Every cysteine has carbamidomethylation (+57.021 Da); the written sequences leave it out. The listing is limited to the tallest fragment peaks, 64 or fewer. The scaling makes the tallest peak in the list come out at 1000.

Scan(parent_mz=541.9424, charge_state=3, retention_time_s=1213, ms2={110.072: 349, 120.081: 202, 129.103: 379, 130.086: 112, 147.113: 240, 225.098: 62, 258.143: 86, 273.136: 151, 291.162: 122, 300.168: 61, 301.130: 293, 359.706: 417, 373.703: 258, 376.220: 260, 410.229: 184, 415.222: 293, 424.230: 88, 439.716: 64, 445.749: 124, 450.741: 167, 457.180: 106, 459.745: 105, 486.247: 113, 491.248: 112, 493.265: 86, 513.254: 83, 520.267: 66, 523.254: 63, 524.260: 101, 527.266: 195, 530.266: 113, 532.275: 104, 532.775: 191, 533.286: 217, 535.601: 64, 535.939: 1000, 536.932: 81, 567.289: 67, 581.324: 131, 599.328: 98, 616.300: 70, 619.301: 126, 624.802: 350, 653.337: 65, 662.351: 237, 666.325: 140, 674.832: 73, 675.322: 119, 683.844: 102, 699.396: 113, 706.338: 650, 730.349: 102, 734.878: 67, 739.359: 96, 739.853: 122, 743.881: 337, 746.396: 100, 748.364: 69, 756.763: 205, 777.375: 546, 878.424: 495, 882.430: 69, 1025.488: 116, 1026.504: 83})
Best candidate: HYGKLFTASQDTQK (confidence 99%)
Modifications: none | Formula: C72H110N20O23 | Monoisotopic mass: 1622.8053 Da | Precursor error: +0.1 ppm | Cleavages seen: 12 of 13 | Precursor neutral mass: 1622.805 Da | Order taken from the database: G3-K4
Labelled peaks:
mz,ion
110.072,imm. H
120.081,imm. F
129.103,y1-H2O+
130.086,y1-NH3+
147.113,y1+
258.143,y2-NH3+
273.136,a2+
291.162,b5-H2O++
300.168,b5++
301.130,b2+
373.703,b6++
376.220,y3+
415.222,b7-H2O++
424.230,b7++
439.716,y8++
450.741,b8-H2O++
459.745,b8++
486.247,b4+
491.248,y4+
513.254,y9++
535.939,parent-H2O+++
567.289,b10++
581.324,b5-H2O+
599.328,b5+
616.300,b11-NH3++
619.301,y5+
624.802,b11++
653.337,y12-H2O++
662.351,y12++
666.325,b12-H2O++
675.322,b12++
706.338,y6+
730.349,b13-H2O++
734.878,y13-H2O++
739.359,b13++
743.881,y13++
746.396,b6+
777.375,y7+
878.424,y8+
1025.488,y9+

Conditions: Conditions of this sample: run type: standard. The peptide ions were fragmented by HCD. The sample consists of synthetic peptides.